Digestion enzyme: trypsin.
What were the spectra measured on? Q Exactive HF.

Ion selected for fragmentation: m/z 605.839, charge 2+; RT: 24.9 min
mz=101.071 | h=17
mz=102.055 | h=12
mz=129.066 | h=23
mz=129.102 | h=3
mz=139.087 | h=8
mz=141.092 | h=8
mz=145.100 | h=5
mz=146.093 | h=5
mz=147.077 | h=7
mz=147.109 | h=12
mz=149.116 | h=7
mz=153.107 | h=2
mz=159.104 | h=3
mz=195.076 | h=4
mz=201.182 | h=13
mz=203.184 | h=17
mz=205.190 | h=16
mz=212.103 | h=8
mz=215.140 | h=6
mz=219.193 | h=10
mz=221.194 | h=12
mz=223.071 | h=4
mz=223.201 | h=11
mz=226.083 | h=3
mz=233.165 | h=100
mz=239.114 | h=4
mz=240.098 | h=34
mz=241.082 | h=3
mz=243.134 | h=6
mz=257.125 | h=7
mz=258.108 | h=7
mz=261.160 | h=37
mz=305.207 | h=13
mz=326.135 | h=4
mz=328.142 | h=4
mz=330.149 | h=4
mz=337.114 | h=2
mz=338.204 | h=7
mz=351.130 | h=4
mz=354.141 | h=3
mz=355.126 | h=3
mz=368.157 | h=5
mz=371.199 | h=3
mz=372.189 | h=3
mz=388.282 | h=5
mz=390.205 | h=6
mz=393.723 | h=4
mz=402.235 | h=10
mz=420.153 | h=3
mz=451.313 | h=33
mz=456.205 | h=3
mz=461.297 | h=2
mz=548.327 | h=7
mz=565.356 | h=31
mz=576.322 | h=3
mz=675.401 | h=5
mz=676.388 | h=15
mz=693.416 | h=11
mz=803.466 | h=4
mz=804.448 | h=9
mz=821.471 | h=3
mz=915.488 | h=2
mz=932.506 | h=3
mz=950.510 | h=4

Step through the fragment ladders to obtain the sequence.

The precursor ion (m/z 605.839, charge 2+) has a neutral mass of 1209.663 Da.

y series read C-terminus first; origin at water plus a proton (19.018):
y1 451.313: +432.295 = K(+304.21)
y2 565.356: +114.043 = N
y3 693.416: +128.060 = Q
y4 821.471: +128.055 = Q
y5 950.510: +129.039 = E
From the last y ion up to MH+: 260.16 = maybe F + L/I; order not shown

b ions read from the N-terminal end; the starting point is a proton (1.007):
b2 261.160: +260.153 = maybe F + L/I; order not shown
b3 390.205: +129.045 = E

From these steps alone: [260.153 Da]EQQNK(itraq8).

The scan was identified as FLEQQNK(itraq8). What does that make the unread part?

- FL: calculated 260.152, observed 260.153
Calculated mass 1209.666 Da; observed 1209.663 Da.

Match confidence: very strong
Peak assignments: 451.313: y(1); 565.356: y(2); 693.416: y(3); 821.471: y(4); 950.510: y(5); 261.160: b(2); 390.205: b(3); 548.327: y(2)-17; 675.401: y(3)-18; 676.388: y(3)-17; 803.466: y(4)-18; 804.448: y(4)-17; 932.506: y(5)-18; 372.189: b(3)-18; 233.165: a(2); 240.098: int(EQ-18); 258.108: int(EQ); 101.071: Imm-Q; 102.055: Imm-E; 305.207: intact tag